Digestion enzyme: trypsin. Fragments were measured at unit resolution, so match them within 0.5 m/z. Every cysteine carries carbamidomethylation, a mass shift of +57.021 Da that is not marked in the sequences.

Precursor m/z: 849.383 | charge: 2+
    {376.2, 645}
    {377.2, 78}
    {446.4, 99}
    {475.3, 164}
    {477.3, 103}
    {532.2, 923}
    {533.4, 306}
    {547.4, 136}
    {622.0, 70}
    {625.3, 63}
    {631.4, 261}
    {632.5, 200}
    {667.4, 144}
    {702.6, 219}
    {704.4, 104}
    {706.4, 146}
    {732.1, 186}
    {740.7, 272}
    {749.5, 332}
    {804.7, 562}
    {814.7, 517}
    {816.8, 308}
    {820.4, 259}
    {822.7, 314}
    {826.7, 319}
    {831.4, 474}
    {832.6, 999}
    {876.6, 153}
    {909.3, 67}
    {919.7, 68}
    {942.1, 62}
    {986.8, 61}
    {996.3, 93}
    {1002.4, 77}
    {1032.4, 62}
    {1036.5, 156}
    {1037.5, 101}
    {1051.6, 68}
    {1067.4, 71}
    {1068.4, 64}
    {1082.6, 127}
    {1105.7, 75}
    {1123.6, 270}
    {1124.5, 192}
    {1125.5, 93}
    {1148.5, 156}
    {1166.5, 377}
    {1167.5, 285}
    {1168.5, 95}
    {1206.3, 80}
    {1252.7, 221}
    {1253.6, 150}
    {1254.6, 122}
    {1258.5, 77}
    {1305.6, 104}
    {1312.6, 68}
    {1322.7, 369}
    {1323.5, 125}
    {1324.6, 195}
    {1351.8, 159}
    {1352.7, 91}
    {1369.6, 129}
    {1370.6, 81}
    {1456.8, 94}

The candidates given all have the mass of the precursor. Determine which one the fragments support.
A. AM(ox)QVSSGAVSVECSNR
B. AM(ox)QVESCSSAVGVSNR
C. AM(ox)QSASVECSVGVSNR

It is B, AM(ox)QVESCSSAVGVSNR. Ion types: b and y; matched: 8 for A, 18 for B and 11 for C.

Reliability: 99%
Ions assigned:
* 376.2 = y3 +SNR
* 475.3 = y4 +V
* 532.2 = y5 +G
* 631.4 = y6 +V
* 702.6 = y7 +A
* 876.6 = y9 +SS
* 1036.5 = y10 +C
* 1123.6 = y11 +S
* 1252.7 = y12 +E
* 1351.8 = y13 +V
* 740.7 = y14++ +Q
* 446.4 = b4
* 909.3 = b8
* 996.3 = b9 +S
* 1067.4 = b10 +A
* 1166.5 = b11 +V
* 1322.7 = b13 +GV
* 1105.7 = y11-H2O
* 1148.5 = b11-H2O
* 1305.6 = b13-NH3
* 377.2 = y3 isotope
* 533.4 = y5 isotope
* 1037.5 = y10 isotope
* 1124.5 = y11 isotope
* 1167.5 = b11 isotope
* 1253.6 = y12 isotope
* 1323.5 = b13 isotope
* 1352.7 = y13 isotope